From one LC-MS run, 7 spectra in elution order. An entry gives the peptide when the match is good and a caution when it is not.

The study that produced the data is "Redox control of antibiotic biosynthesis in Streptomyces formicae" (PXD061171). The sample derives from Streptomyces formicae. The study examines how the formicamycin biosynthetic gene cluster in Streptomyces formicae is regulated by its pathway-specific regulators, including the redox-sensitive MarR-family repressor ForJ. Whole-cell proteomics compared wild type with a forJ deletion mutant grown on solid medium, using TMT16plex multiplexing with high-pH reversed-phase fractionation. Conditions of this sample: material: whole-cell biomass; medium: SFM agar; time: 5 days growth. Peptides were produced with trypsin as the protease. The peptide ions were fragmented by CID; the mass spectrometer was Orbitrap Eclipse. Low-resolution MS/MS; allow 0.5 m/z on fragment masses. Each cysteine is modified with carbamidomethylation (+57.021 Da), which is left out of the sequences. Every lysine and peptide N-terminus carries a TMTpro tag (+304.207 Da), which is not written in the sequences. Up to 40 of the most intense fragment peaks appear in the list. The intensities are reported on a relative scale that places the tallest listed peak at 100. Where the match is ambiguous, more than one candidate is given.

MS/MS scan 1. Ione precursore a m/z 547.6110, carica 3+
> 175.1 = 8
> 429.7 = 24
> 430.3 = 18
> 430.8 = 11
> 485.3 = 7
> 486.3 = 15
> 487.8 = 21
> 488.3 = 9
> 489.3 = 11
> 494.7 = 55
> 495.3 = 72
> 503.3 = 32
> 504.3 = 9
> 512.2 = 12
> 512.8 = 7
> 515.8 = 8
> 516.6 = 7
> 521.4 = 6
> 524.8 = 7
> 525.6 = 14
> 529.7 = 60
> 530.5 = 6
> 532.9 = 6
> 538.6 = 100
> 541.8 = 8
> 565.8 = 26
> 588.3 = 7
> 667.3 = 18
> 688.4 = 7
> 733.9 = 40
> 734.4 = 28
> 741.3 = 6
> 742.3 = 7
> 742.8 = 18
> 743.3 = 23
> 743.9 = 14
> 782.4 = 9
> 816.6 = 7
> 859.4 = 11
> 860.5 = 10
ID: ADRPDDYTIDR, moderate
Measured neutral mass: 1639.811 Da
Peak labels:
> 175.1 = 8 y1
> 429.7 = 24 ?
> 430.3 = 18 b5++
> 430.8 = 11 ?
> 485.3 = 7 ?
> 486.3 = 15 y4-H2O
> 487.8 = 21 b6++
> 488.3 = 9 ?
> 489.3 = 11 ?
> 494.7 = 55 ?
> 495.3 = 72 ?
> 503.3 = 32 ?
> 504.3 = 9 ?
> 512.2 = 12 ?
> 512.8 = 7 ?
> 515.8 = 8 ?
> 516.6 = 7 ?
> 521.4 = 6 ?
> 524.8 = 7 ?
> 525.6 = 14 ?
> 529.7 = 60 ?
> 530.5 = 6 ?
> 532.9 = 6 ?
> 538.6 = 100 ?
> 541.8 = 8 precursor-H2O+++
> 565.8 = 26 ?
> 588.3 = 7 ?
> 667.3 = 18 y5
> 688.4 = 7 ?
> 733.9 = 40 b10++
> 734.4 = 28 ?
> 741.3 = 6 ?
> 742.3 = 7 ?
> 742.8 = 18 ?
> 743.3 = 23 ?
> 743.9 = 14 ?
> 782.4 = 9 y6
> 816.6 = 7 ?
> 859.4 = 11 b5
> 860.5 = 10 ?

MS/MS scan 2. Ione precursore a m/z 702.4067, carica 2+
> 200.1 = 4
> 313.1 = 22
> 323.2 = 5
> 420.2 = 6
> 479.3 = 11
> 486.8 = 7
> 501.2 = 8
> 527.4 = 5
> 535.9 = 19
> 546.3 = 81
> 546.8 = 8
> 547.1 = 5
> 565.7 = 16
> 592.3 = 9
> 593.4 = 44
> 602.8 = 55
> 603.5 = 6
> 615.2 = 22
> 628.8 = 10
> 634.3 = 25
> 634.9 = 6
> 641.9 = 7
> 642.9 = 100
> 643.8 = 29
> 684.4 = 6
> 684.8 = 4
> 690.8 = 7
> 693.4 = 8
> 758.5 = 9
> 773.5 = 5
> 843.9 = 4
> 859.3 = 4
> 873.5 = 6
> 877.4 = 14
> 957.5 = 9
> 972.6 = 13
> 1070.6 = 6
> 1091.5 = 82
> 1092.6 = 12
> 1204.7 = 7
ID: not identified
Measured neutral mass: 1402.799 Da

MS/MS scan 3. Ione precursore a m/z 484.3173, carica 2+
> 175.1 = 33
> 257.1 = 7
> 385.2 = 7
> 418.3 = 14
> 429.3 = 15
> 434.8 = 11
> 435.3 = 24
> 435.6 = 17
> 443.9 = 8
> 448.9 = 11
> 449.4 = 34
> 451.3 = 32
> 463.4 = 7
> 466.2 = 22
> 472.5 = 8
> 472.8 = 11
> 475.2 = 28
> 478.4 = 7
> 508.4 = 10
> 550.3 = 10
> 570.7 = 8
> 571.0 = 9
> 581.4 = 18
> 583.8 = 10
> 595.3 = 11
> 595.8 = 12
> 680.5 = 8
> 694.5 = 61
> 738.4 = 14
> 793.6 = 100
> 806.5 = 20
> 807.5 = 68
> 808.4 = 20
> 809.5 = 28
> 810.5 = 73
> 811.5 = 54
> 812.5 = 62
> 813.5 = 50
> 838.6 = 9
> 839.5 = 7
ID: no reliable match
Measured neutral mass: 966.620 Da

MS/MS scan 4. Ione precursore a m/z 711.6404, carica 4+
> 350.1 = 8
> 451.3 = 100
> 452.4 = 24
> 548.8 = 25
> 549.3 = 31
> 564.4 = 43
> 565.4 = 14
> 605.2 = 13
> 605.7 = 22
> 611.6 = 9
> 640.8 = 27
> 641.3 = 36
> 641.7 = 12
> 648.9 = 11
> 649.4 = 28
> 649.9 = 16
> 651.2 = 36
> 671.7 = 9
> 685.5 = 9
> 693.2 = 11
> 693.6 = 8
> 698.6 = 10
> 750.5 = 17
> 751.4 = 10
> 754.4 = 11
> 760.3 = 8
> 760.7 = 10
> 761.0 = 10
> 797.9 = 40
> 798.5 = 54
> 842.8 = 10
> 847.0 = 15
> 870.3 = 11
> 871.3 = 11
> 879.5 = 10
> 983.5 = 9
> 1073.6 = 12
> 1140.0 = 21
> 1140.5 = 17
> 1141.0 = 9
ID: no reliable match
Measured neutral mass: 2842.532 Da

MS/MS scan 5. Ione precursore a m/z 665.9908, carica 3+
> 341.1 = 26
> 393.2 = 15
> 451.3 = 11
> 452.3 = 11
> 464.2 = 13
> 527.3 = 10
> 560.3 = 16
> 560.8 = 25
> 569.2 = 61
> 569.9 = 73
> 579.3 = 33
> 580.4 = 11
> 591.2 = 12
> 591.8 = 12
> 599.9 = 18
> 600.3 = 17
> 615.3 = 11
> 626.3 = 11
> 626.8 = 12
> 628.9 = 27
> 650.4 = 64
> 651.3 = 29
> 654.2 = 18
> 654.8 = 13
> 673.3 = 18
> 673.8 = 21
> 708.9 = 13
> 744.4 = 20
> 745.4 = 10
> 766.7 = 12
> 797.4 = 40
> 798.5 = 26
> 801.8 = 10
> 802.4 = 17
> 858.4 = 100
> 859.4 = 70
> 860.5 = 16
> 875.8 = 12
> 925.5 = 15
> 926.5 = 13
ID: no confident match
Measured neutral mass: 1994.951 Da

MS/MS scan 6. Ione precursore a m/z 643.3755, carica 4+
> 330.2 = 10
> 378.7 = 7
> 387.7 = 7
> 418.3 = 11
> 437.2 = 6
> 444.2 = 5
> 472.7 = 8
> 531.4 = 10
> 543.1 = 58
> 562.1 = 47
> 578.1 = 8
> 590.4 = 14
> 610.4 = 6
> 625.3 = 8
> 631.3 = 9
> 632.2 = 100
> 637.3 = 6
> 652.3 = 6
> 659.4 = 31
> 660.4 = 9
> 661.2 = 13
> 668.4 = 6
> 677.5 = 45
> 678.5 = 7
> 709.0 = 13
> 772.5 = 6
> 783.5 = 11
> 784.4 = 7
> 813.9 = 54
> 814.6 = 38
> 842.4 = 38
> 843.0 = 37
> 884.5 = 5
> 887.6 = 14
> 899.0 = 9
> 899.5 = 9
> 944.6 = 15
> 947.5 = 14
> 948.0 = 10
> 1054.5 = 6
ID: not identified
Measured neutral mass: 2569.473 Da

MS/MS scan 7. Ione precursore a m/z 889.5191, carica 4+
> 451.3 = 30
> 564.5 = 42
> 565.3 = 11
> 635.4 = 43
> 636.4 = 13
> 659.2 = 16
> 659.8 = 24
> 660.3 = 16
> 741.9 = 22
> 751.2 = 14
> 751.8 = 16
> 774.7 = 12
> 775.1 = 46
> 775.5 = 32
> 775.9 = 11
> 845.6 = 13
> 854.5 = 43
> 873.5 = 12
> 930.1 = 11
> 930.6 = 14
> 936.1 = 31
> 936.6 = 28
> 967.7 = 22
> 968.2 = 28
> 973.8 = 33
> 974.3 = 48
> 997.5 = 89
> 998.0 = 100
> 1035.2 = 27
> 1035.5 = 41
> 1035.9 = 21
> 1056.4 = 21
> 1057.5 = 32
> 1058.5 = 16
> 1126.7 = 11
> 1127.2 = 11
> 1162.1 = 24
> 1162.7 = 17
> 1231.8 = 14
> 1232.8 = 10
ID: no reliable match
Measured neutral mass: 3554.047 Da